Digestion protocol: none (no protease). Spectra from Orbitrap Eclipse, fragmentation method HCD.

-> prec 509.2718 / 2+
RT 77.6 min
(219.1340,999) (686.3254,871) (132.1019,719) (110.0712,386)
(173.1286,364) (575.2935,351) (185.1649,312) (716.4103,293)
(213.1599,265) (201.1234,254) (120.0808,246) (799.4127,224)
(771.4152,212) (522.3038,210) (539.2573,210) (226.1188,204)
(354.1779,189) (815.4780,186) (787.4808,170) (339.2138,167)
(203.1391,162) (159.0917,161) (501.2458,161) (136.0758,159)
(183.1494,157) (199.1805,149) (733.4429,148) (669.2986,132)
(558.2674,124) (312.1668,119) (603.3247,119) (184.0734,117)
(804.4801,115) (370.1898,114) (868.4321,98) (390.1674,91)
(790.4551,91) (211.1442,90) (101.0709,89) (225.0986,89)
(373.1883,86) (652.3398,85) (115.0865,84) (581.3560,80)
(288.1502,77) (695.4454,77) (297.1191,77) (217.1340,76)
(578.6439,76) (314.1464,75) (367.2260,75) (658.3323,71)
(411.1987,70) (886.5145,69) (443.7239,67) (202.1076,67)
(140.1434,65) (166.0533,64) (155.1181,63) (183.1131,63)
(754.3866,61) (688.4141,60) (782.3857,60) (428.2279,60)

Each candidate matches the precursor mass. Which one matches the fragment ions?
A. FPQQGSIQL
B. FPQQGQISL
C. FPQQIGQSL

Best fit: B

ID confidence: 0.99
Peaks accounted for: 101.0709 [Imm-Q]; 120.0808 [Imm-F]; 132.1019 [y1+]; 201.1234 [y2-H2O+]; 217.1340 [a2+]; 219.1340 [y2+]; 314.1464 [int QQG]; 354.1779 [int PQQ]; 373.1883 [b3+]; 411.1987 [int PQQG]; 501.2458 [b4+]; 539.2573 [int PQQGQ]; 558.2674 [b5+]; 652.3398 [int PQQGQI]; 658.3323 [a6+]; 669.2986 [b6-NH3+]; 686.3254 [b6+]; 771.4152 [a7+]; 782.3857 [b7-NH3+]; 799.4127 [b7+]; 868.4321 [b8-H2O+]